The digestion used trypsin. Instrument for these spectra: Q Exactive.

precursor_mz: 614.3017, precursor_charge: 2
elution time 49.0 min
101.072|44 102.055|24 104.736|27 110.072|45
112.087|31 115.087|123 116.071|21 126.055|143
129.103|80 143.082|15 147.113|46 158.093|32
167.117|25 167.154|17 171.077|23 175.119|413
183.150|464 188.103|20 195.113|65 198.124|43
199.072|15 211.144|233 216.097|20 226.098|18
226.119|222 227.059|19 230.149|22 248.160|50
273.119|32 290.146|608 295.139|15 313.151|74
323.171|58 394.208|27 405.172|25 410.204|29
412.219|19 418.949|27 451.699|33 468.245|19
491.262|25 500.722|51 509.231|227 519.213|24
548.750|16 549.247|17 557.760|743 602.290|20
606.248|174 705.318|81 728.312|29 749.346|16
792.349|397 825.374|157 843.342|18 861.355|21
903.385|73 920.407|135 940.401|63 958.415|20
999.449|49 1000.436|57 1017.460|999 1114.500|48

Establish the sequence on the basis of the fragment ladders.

Precursor (2+) at m/z 614.3017: neutral mass 1226.589 Da.

Stepping through the y ions from the C-terminus, beginning from water plus a proton (19.018):
y1 175.119: +156.101 = R
y2 290.146: +115.027 = D
y3 405.172: +115.026 = D
y4 519.213: +114.041 = N
y5 606.248: +87.035 = S
y6 705.318: +99.070 = V
y7 792.349: +87.031 = S
y8 920.407: +128.058 = Q
y9 1017.460: +97.053 = P
From the end of the y ladder to the whole peptide (MH+): 210.14 = a gap that may be L/I + P (this step gives no order)

These singly charged ions give only part of the sequence: <gap 210.14>PQSVSNDDR.

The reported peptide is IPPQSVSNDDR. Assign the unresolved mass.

210.14: IP, 210.137 by calculation
Calculated mass 1226.589 Da; observed 1226.589 Da.

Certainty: 99%
Ion assignments: 101.072: Imm-Q | 112.087: Imm-R-NH3 | 158.093: y1-NH3 | 167.117: internal PP-CO | 175.119: y1 | 183.150: a2 | 188.103: internal QS-CO | 195.113: internal PP | 198.124: internal PQ-CO | 211.144: b2 | 216.097: internal QS | 226.119: internal PQ | 273.119: y2-NH3 | 290.146: y2 | 295.139: internal PQS-H2O | 313.151: internal PQS | 323.171: internal PPQ | 405.172: y3 | 410.204: internal PPQS | 412.219: internal PQSV | 451.699: y8-H2O++ | 500.722: y9-NH3++ | 509.231: y9++ | 519.213: y4 | 548.750: y10-H2O++ | 549.247: y10-NH3++ | 557.760: y10++ | 606.248: y5 | 705.318: y6 | 792.349: y7 | 903.385: y8-NH3 | 920.407: y8 | 999.449: y9-H2O | 1000.436: y9-NH3 | 1017.460: y9